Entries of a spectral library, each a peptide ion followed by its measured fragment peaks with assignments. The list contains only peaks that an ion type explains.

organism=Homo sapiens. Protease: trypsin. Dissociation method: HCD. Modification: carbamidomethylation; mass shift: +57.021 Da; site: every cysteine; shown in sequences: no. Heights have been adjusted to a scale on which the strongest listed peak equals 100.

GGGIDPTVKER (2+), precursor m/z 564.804
143.118 15 internal GI-CO
171.113 8 internal GI
172.072 8 b3
175.119 15 y1
229.118 3 internal ID
257.161 26 a4
285.155 5 b4
286.139 6 internal GID
304.161 3 y2
356.211 3 y6-H2O++
365.216 34 y6++
372.188 5 a5
400.182 4 b5
422.730 12 y7++
432.256 7 y3
507.782 5 y9++
531.325 5 y4
632.372 9 y5
711.416 4 y6-H2O
712.399 5 y6-NH3
729.425 100 y6
826.439 3 y7-H2O
827.426 3 y7-NH3
844.452 40 y7
957.538 1 y8
1014.562 1 y9
ID confidence: 0.99